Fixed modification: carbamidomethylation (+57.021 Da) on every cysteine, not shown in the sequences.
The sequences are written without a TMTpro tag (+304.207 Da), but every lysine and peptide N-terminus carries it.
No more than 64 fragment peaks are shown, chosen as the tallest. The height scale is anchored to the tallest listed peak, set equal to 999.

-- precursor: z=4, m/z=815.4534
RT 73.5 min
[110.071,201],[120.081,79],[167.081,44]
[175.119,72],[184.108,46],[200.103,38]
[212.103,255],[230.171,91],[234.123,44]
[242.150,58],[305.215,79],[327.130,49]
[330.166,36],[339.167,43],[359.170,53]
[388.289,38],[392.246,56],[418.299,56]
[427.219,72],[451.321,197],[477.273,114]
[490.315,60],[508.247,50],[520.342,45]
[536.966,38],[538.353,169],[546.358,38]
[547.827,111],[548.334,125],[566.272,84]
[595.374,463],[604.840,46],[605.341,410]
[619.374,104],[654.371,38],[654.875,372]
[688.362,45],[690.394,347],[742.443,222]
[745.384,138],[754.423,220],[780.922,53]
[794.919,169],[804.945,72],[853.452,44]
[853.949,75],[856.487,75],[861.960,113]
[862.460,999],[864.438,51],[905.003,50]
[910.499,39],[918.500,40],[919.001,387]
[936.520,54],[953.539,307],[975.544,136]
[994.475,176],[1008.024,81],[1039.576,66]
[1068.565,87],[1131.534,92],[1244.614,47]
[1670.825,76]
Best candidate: NQKDDVAQTDLLQIDPNFGSK
Assignment confidence: 99%
Mods: only the fixed ones; Chemical formula: C124[13C]21H235N31[15N]6O46; Explained intensity: 72%; Bonds covered: 18 of 20; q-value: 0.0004; From protein: Amino acid transporter heavy chain SLC3A2 (SLC3A2, P08195); Position in protein: 267-287; Organism: Homo sapiens; Observed mass: 3257.784 Da; Stretches of unproven order: N1-K3
Peaks accounted for:
  120.081 imm. F
  184.108 int(PN-28)
  200.103 int(AQ)
  212.103 int(PN)
  242.150 int(LQ)
  305.215 intact tag
  327.130 int(DPN)
  330.166 int(TDL)
  359.170 int(PNF)
  451.321 y1
  477.273 y6(2+)
  490.315 b3(2+)
  520.342 y2-18
  538.353 y2
  547.827 b4(2+)
  548.334 int(KD)
  595.374 y3
  605.341 b5(2+)
  654.875 b6(2+)
  690.394 b7(2+)
  742.443 y4
  754.423 b8(2+)
  804.945 b9(2+)
  853.452 b10-18(2+)
  853.949 b10-17(2+)
  856.487 y5
  862.460 b10(2+)
  919.001 b11(2+)
  936.520 y6-17
  953.539 y6
  975.544 b12(2+)
  1039.576 b13(2+)
  1068.565 y7

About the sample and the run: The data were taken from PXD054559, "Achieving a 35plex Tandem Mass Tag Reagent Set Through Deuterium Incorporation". Species of origin: Homo sapiens. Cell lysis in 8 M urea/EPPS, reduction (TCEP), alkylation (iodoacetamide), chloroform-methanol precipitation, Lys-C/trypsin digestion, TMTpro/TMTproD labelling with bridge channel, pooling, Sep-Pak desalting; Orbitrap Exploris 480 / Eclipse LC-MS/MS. The sample: material: cells. The sample was digested using trypsin. The experiment used HCD for fragmentation.